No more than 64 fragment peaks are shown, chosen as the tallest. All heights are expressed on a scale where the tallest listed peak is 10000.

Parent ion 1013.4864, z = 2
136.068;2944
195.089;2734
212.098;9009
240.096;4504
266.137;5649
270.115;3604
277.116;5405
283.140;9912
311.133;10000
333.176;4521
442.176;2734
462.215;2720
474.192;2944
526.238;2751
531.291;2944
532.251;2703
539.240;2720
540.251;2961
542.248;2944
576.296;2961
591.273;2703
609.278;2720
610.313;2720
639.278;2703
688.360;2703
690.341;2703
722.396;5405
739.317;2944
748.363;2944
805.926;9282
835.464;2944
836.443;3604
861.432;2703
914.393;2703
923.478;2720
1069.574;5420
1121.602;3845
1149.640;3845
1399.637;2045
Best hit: [Gln->pyro-Glu]-QQADIIFMPYNYLLDAK 0.90
Modifications: cyclisation to pyroglutamate on the N-terminus; Formula: C95H140N20O27S; Calculated monoisotopic mass: 2024.9918 Da; Precursor mass error: -16.5 ppm; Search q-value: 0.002; Protein's organism: Homo sapiens; Precursor neutral mass: 2024.958 Da; Stretches of unproven order: Q1-Q2, D4-I5, I6-Y10, Y12-L14, D15-K17
Assigned peaks:
* 333.18 = y3
* 722.40 = y6
* 836.44 = y7
* 240.10 = b2
* 311.13 = b3
* 539.24 = b5
* 212.10 = a2
* 283.14 = a3

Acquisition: The sample originates from Homo sapiens. Cleavage enzyme: trypsin. Data acquired on TripleTOF 5600.